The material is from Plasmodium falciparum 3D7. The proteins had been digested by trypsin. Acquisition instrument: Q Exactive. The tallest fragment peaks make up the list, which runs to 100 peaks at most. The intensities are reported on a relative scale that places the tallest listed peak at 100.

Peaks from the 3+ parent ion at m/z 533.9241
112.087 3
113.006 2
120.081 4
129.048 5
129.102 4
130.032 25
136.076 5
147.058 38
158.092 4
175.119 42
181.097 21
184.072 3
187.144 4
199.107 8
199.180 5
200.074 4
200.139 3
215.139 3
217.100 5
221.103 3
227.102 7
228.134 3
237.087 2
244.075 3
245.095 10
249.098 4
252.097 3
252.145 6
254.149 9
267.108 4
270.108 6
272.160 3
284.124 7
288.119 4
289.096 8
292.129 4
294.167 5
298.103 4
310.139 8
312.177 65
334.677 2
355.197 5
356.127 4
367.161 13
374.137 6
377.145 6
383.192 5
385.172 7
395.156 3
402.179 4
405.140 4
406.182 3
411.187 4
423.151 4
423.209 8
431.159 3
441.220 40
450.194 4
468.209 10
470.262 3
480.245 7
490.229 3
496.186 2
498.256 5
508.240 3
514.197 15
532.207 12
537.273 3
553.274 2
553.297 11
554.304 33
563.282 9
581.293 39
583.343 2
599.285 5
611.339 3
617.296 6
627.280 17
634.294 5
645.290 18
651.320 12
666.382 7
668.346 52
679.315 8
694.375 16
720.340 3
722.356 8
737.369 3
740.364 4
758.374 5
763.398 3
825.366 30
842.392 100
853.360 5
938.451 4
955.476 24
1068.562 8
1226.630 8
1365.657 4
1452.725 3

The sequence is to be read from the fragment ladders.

With m/z 533.9241 and charge 3+, the precursor has a neutral mass of 1598.750 Da.

y series, read from the C-terminus, starting from water plus a proton (19.018):
y1 175.119: +156.101 = R
y2 312.177: +137.058 = H
y3 441.220: +129.043 = E
y4 554.304: +113.084 = L/I
y5 668.346: +114.042 = N
y? 842.392: +174.046 = a mass that would fit S + S
y? 955.476: +113.084 = L/I
y? 1068.562: +113.086 = L/I
y? 1226.630: +158.068 = possibly A + S, or G + T (order not shown)
y? 1452.725: +226.095 = possibly E + P (order not shown)
Mass difference, last y ion to MH+: 147.03 = M(+15.99)

b ladder, read from the N-terminal end, beginning with a proton (1.007):
b2 245.095: +244.088 = possibly D + E, or M(+15.99) + P (order not shown)
b3 374.137: +129.042 = E
b4 431.159: +57.022 = G
b5 532.207: +101.048 = T
b6 645.290: +113.083 = L/I
b7 758.374: +113.084 = L/I

Across the two ladders, b 245.095 to the complement of y 1452.725: 97.05 = P

Sequence with mass gaps: M[+15.9949]PEGTLL[174.046 Da]NLEHR. L is written for L/I.

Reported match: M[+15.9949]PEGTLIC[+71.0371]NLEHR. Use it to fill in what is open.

C[+71.0371] accounts for the 174.046 gap (calc. 174.046).
The peptide's calculated mass is 1598.754 Da.

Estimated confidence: highly likely
Annotated peaks: 112.087 is R-17 immonium, 158.092 is y1-17, 175.119 is y1, 181.097 is b2-64, 187.144 is internal TL-28, 199.107 is internal PE-28, 200.139 is internal NL-28, 215.139 is internal TL, 217.100 is a2, 227.102 is internal PE, 228.134 is internal NL, 245.095 is b2, 249.098 is internal EH-18, 254.149 is internal GTL-18, 267.108 is internal EH, 270.108 is internal EGT-18, 272.160 is internal GTL, 284.124 is internal PEG, 288.119 is internal EGT, 289.096 is internal C[+71.0371]N, 294.167 is y2-18, 310.139 is b3-64, 312.177 is y2, 334.677 is y5(2+), 356.127 is b3-18, 367.161 is b4-64, 374.137 is b3, 385.172 is internal PEGT, 402.179 is internal IC[+71.0371]N, 423.209 is y3-18, 431.159 is b4, 441.220 is y3, 468.209 is b5-64, 498.256 is internal PEGTL, 514.197 is b5-18, 532.207 is b5, 537.273 is y4-17, 554.304 is y4, 581.293 is b6-64, 611.339 is internal PEGTLI, 617.296 is a6, 627.280 is b6-18, 645.290 is b6, 651.320 is y5-17, 668.346 is y5, 694.375 is b7-64, 740.364 is b7-18, 758.374 is b7, 825.366 is y6-17, 842.392 is y6, 938.451 is y7-17, 955.476 is y7, 1068.562 is y8, 1226.630 is y10, 1452.725 is y12